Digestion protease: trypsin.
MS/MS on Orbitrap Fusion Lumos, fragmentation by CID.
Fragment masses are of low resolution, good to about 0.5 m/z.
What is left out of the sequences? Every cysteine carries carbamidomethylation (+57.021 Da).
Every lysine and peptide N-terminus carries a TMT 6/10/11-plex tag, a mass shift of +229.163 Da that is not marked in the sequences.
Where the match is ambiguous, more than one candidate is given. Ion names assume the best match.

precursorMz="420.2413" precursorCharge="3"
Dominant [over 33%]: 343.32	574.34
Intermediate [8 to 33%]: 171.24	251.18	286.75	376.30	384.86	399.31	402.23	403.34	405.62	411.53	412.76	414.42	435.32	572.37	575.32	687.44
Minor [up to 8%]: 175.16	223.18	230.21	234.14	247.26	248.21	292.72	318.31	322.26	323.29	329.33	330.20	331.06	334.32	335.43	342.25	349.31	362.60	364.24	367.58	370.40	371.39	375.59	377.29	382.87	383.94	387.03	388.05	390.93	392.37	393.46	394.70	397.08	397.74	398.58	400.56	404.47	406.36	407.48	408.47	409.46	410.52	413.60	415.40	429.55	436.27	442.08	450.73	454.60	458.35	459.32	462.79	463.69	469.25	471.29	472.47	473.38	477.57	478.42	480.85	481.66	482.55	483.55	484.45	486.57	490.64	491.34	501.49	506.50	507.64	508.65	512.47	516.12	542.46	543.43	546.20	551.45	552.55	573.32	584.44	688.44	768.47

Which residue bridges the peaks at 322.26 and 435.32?
The residue mass of leucine or isoleucine (L/I) is 113.08, which matches the gap of 113.06.

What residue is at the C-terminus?
Arginine (R)

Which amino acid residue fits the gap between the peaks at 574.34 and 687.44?
The interval measures 113.10 and matches leucine or isoleucine (L/I), residue mass 113.08.

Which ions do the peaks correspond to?
y4²⁺	286.75
y2	322.26
y5²⁺	343.32
precursor-H2O³⁺	414.42
y3	435.32
y3 isotope	436.27
b2	459.32
y4	572.37
y4 isotope	573.32
b3	574.34
b3 isotope	575.32
b4	687.44
b4 isotope	688.44

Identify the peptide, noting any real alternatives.
  TQDIHIFR, 99%

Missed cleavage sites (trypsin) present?
None.

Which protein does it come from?
Probable phospholipid-transporting ATPase IIB (ATP9B, O43861), residues 786 to 793.

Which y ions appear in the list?
y2, y3, y4 and y5.